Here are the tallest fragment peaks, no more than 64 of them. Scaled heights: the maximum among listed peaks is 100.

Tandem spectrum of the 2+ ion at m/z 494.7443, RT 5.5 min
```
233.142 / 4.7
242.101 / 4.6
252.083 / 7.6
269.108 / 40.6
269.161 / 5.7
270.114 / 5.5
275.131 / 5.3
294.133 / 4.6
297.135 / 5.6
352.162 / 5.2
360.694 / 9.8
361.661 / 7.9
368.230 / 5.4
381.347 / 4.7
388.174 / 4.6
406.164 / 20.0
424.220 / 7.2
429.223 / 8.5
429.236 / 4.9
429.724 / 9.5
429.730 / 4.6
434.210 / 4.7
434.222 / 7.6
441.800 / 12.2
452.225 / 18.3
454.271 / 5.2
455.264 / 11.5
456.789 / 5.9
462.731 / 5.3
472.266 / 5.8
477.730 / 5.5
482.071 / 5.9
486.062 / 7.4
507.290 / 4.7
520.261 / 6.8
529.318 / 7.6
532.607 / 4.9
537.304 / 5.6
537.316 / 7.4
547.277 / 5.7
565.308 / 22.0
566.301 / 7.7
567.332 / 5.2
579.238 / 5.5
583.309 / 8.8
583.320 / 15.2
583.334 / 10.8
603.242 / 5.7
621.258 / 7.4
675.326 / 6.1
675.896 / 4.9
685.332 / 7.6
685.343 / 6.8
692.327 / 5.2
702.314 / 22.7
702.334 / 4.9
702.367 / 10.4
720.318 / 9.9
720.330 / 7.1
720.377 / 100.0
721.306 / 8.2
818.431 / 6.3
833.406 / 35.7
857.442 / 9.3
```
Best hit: MHHQSVLH [0.99]
Error: +3.2 ppm
Explained intensity: 57%
Cleavages seen: 7 of 7
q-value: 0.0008
Species: Mus musculus
Marked peaks: b2 at 269.108, y2 at 269.161, y6²⁺ at 360.694, y3 at 368.230, b3 at 406.164, y7²⁺ at 429.223, internal HQSV at 452.225, y4 at 455.264, y5-H2O at 565.308, y5-NH3 at 566.301, y5 at 583.320, b5-H2O at 603.242, b5 at 621.258, a6 at 692.327, b6-H2O at 702.314, y6-H2O at 702.367, b6 at 720.330, y6 at 720.377, b7 at 833.406, y7 at 857.442

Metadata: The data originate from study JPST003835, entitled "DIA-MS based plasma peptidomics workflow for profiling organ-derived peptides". The specimen is from Mus musculus. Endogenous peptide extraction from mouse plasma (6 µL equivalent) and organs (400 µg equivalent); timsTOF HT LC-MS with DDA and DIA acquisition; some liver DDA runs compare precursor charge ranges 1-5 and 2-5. Sample conditions: material: liver; extract: endogenous peptide extract. Which protease was used? None; the peptides were measured undigested. The instrument used was timsTOF HT.